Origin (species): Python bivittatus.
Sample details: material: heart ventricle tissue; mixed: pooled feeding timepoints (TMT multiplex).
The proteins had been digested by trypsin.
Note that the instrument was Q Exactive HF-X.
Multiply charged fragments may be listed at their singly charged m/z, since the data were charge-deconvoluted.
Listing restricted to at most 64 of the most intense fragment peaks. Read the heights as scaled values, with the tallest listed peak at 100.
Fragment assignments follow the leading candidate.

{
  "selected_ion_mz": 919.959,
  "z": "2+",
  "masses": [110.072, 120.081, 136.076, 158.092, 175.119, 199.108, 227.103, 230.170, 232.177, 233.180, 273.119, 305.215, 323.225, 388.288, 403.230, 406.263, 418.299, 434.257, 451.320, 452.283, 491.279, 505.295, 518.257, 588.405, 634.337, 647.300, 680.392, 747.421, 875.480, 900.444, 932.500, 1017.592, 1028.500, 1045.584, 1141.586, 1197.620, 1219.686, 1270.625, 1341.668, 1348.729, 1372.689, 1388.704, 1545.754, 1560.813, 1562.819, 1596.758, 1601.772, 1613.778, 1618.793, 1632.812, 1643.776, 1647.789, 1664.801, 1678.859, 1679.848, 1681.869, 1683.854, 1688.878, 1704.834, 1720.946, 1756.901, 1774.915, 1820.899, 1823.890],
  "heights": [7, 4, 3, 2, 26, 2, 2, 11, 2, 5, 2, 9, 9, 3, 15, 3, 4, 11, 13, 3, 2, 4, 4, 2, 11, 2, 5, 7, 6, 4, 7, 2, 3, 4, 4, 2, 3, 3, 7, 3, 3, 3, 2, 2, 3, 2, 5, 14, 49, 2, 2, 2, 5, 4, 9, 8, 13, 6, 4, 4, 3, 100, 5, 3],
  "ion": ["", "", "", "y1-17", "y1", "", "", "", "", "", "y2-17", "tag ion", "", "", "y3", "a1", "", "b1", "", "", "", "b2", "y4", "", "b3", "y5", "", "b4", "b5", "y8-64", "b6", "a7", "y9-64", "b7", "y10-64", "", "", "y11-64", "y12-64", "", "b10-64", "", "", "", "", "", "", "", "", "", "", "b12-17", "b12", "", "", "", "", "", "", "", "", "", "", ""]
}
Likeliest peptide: [TMTpro]-EAEIQGLM[Oxidation]EDLDR
Assignment confidence: 99%
Modifications: a TMTpro tag on the N-terminus and oxidation on M8
Share of listed intensity explained: 31%
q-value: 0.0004
Protein: Protein S100 (S100A6, A0A9F2NIU9)
Protein's organism: Python bivittatus
Residues whose order the peaks leave open: L11-D12